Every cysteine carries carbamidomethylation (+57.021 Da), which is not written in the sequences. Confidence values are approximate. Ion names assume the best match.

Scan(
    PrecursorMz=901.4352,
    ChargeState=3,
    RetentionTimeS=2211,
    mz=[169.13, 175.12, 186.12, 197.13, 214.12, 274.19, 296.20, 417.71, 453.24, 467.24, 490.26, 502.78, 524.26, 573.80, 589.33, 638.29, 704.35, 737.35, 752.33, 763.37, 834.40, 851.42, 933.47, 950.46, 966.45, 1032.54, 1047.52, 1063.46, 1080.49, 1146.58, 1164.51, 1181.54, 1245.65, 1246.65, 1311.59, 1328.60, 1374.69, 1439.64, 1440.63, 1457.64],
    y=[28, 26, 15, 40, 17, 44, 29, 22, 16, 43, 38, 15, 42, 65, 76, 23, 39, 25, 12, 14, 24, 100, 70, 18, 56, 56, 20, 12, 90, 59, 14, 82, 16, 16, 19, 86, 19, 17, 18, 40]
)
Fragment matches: [(169.13, "a2"), (175.12, "y1"), (186.12, "int. VN-CO"), (197.13, "b2"), (214.12, "int. VN"), (274.19, "y2"), (296.20, "b3"), (467.24, "b10++"), (490.26, "y4"), (573.80, "b12++"), (589.33, "y5"), (704.35, "y6"), (851.42, "y7"), (933.47, "b10"), (966.45, "y8"), (1032.54, "b11"), (1063.46, "y9-NH3"), (1080.49, "y9"), (1146.58, "b12"), (1164.51, "y10-NH3"), (1181.54, "y10"), (1245.65, "b13"), (1246.65, "b13 isotope"), (1311.59, "y11-NH3"), (1328.60, "y11"), (1374.69, "b14"), (1439.64, "y12-H2O"), (1440.63, "y12-NH3"), (1457.64, "y12")]
Likeliest peptide: VPVVGGHSEAVNVEFTNDFDVSEVR
Est. probability: 99%
Other contenders: none
Modified residues: none | Monoisotopic mass: 2701.2984 Da | Intensity explained: 84% | Bonds covered: 16 of 24 | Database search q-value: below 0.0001 | Protein's organism: Flavobacterium johnsoniae | Precursor neutral mass: 2701.284 Da

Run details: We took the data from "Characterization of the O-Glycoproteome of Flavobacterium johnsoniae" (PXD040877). The sample comes from Flavobacterium johnsoniae UW101. Recorded for this sample: strain: UW101; material: soluble fraction; extract: SDS-PAGE gel bands, trypsin digest. For digestion, trypsin was used. The instrument was Orbitrap Fusion Lumos.